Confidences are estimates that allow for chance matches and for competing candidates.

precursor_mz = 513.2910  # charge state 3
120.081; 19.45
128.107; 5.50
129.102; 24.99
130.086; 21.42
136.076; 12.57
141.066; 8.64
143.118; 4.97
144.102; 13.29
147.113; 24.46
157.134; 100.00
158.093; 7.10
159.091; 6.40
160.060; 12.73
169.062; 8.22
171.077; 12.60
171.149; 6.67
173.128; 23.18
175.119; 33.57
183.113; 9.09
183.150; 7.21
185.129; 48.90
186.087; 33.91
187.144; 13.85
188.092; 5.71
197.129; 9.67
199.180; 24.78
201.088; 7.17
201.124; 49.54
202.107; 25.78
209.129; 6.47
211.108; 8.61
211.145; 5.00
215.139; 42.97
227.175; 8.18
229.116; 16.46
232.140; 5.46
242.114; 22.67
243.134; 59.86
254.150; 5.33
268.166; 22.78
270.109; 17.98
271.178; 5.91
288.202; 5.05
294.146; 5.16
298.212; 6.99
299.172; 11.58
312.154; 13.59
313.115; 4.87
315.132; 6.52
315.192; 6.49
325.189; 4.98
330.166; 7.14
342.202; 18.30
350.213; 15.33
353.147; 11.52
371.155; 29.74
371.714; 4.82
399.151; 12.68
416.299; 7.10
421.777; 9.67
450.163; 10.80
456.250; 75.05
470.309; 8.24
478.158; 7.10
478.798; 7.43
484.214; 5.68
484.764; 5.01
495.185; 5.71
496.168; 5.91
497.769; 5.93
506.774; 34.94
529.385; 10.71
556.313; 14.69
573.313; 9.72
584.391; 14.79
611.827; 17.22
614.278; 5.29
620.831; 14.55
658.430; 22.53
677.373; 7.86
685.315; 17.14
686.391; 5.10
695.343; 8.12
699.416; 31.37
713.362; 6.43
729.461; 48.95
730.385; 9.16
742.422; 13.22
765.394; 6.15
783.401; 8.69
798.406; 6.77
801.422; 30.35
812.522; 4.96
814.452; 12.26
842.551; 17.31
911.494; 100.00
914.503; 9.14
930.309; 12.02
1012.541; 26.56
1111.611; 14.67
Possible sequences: {"ALIEVTPDDRPALK": 0.99}
Molecular formula: C68H116N18O22; Matched intensity: 39%; Bonds covered: 8 of 13; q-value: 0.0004
Peak identities: y1 +K = 147.113 | y5 = 584.391 | y6 +D = 699.416 | y6^2 = 350.213 | y8 +PD = 911.494 | y8^2 = 456.250 | y9 +T = 1012.541 | y9^2 = 506.774 | y10 +V = 1111.611 | y10^2 = 556.313 | y11^2 +E = 620.831 | y12^2 +I = 677.373 | b2 +AL = 185.129 | b3 +I = 298.212 | y1-18 = 129.102 | y1-17 = 130.086 | y9-18^2 = 497.769 | y11-18^2 = 611.827 | a2 = 157.134 | EVT-18 internal = 312.154 | EVT internal = 330.166 | IEV internal = 342.202 | PDDR internal = 484.214

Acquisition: The protease used was trypsin. The measurements used Q Exactive HF as the mass spectrometer and HCD for fragmentation.